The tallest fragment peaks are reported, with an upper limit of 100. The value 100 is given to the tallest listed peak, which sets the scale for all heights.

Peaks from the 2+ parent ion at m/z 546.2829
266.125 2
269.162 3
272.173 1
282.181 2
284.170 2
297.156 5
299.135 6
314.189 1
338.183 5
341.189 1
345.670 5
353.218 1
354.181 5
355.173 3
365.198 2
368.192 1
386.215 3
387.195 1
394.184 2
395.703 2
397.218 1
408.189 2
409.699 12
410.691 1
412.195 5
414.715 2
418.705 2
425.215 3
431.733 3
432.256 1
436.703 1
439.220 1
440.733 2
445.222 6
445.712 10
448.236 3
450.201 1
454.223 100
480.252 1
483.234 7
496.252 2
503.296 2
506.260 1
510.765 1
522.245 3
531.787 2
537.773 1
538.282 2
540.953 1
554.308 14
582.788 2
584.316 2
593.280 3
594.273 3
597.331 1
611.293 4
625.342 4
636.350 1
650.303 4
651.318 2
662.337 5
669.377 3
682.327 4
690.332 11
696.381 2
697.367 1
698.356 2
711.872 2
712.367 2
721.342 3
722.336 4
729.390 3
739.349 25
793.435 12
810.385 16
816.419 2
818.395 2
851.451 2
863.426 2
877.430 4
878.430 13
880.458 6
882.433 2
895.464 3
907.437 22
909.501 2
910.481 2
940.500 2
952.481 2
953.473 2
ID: ALPAGAQAGHQA (very high)
Modifications: none
Calculated monoisotopic mass: 1090.5520 Da
Error: -0.6 ppm
Intensity explained: 49%
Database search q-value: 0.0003
Protein match: NADH-quinone oxidoreductase subunit I (nuoI, Q1D8T0)
Protein positions: 228-239
Taxon: Myxococcus xanthus
Neutral mass: 1090.551 Da
Specificity: one end was not made by the enzyme
Order not fixed by the main ion series: H10-A12
Ion assignments:
  454.223 y10²⁺
  739.349 y8
  907.437 y10
  810.385 y9
  445.712 y10-NH3²⁺
  483.234 y5
  297.156 internal PAGA
  412.195 y4
  611.293 y6
  682.327 y7
  425.215 internal PAGAQ
  355.173 y3
  394.184 y4-H2O
  282.181 b3
  266.125 internal HQ
  496.252 internal PAGAQA
  510.765 y11²⁺
  537.773 precursor-NH3²⁺
  353.218 b4

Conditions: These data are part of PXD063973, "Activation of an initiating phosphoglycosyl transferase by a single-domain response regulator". The biological source of the sample is Myxococcus xanthus DK 1622. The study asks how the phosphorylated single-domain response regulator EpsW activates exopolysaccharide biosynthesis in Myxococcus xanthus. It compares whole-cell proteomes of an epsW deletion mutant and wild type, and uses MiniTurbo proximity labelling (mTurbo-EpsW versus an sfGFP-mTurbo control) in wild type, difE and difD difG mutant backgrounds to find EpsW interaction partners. Sample conditions: strain: DK1622 background; material: cells. Enzyme used for proteolysis: trypsin. MS instrument: Orbitrap Exploris 480 | fragmentation: HCD.